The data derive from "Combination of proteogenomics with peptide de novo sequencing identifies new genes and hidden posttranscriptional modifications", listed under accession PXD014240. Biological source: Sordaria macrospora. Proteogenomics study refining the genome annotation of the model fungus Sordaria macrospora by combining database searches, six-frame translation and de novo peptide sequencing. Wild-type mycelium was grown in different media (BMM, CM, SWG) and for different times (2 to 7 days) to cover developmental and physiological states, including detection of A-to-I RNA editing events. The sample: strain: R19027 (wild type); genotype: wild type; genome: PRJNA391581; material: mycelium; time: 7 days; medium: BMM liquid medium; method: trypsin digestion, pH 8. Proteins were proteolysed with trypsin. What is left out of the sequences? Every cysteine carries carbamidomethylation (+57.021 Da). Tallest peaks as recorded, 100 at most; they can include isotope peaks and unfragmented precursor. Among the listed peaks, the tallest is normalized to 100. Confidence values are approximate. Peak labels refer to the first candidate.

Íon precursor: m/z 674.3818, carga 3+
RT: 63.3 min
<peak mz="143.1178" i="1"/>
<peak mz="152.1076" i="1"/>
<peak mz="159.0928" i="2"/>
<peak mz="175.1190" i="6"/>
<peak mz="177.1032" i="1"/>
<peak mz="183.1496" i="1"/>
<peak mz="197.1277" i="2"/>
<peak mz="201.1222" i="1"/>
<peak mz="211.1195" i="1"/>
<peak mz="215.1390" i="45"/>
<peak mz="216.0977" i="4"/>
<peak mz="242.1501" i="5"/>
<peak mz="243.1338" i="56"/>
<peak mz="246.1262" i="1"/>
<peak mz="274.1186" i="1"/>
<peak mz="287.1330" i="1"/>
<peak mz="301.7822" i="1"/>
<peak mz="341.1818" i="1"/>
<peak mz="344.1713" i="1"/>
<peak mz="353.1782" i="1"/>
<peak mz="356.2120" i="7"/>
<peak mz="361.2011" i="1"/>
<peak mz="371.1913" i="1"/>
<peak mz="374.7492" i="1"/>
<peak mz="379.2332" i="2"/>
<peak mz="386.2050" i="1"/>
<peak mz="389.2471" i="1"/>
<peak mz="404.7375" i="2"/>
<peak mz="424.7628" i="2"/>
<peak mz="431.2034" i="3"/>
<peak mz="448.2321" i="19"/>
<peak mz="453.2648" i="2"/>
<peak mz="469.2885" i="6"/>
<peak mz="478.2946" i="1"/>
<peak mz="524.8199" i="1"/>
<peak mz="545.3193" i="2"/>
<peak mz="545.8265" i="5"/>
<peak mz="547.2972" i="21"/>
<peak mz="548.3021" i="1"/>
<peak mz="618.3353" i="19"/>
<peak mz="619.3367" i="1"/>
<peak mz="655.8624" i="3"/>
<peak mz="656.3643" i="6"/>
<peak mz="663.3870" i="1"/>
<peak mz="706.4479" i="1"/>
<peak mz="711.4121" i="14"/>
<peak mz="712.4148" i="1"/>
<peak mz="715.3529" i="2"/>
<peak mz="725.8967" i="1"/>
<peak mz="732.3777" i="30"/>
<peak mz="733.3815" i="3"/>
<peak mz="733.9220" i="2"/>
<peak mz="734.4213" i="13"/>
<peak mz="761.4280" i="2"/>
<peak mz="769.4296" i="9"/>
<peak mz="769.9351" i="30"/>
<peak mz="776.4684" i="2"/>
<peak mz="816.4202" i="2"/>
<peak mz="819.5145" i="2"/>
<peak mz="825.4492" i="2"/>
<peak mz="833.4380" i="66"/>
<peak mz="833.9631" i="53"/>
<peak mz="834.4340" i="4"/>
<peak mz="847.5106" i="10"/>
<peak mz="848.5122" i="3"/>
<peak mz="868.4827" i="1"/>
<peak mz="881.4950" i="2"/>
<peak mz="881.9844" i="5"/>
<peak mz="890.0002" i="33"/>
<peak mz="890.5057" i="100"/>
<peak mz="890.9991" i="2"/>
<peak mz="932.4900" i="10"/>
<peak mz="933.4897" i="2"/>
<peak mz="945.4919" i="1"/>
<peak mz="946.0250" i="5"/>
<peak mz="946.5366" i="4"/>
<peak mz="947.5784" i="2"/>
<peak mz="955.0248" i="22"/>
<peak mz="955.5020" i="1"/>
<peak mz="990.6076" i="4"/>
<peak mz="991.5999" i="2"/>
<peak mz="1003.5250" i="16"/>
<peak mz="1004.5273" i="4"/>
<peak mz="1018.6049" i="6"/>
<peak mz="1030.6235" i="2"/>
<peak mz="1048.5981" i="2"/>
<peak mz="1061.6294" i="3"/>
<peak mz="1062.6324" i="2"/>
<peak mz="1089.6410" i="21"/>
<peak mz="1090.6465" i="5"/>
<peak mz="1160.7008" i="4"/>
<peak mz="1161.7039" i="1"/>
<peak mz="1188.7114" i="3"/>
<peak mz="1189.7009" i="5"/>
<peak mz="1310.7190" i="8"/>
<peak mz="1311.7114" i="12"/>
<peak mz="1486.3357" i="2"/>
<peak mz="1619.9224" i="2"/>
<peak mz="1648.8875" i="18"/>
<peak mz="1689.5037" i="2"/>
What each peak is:
* 159.09 = imm(W)
* 175.12 = y1
* 201.12 = internal VT
* 215.14 = a2
* 216.10 = internal TN
* 242.15 = internal IQ
* 243.13 = b2
* 274.12 = internal SW
* 287.13 = internal TNA
* 344.17 = y2-NH3
* 356.21 = b3
* 361.20 = y2
* 371.19 = internal EIQ
* 379.23 = internal PPIA
* 386.21 = internal AVTN
* 404.74 = b7 2+
* 431.20 = y3-NH3
* 448.23 = y3
* 453.26 = b8 2+
* 469.29 = internal IQAR
* 545.32 = b10 2+
* 547.30 = y4
* 548.30 = y4 iso1
* 618.34 = y5
* 619.34 = y5 iso1
* 655.86 = y12 2+
* 711.41 = b6
* 712.41 = b6 iso1
* 715.35 = y6-NH3
* 732.38 = y6
* 733.38 = y6 iso1
* 733.92 = y13 2+
* 769.43 = y14 2+
* 833.44 = y7
* 834.43 = y7 iso1
* 881.50 = y16-NH3 2+
* 890.00 = y16 2+
* 932.49 = y8
* 933.49 = y8 iso1
* 946.03 = y17-NH3 2+
* 990.61 = a9
* 1003.53 = y9
* 1004.53 = y9 iso1
* 1018.60 = b9
* 1089.64 = b10
* 1090.65 = b10 iso1
* 1188.71 = b11
* 1310.72 = y12
* 1311.71 = y12 iso1
* 1648.89 = y15-NH3
First choice: LEIQARPPIAVTNAVSWR
Estimated confidence: 0.99
Runners-up: none close
PTMs: none; Elemental formula: C91H149N27O25; Mass error: +0.9 ppm; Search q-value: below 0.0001; From protein: MHD domain-containing protein (SMACR_05058, A0A8S8ZRV0); Location: 142-159; Neutral mass: 2020.124 Da